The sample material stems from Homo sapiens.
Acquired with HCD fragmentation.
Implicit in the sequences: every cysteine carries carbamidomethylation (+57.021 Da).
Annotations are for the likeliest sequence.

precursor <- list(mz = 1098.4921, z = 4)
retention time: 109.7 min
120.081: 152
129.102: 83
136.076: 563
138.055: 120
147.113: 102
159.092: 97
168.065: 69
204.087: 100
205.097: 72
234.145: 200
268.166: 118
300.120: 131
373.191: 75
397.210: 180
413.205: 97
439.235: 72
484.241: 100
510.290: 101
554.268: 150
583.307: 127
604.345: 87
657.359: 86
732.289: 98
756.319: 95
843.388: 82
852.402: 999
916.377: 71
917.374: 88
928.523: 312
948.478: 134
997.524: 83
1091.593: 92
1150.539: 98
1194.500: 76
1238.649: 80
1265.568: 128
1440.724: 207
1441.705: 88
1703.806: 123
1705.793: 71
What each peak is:
120.08	imm F
129.10	y1-H2O
136.08	imm Y
147.11	y1
159.09	imm W
205.10	b2
234.15	y2
300.12	PSD internal
397.21	y3
413.21	PSDI internal
439.24	PPML internal
484.24	PSDIA internal
510.29	y4
583.31	PSDIAV internal
657.36	y5
732.29	PENNYN internal
843.39	y15-H2O 2+
852.40	y15 2+
948.48	y8
1150.54	y10
1265.57	b11
1703.81	y15
Assignment: GFYPSDIAVEWESSGQPENNYNTTPPMLDSDGSFFLYSK with an M+1 precursor
Confidence: 85%
Calculated monoisotopic mass: 4388.9372 Da | Intensity explained: 66% | Bond coverage: 10 of 38 | Protein's organism: Homo sapiens | Order taken from the database: G1-F2, Y3-W11, E12-T24, P25-D29, S30-D31, G32-F34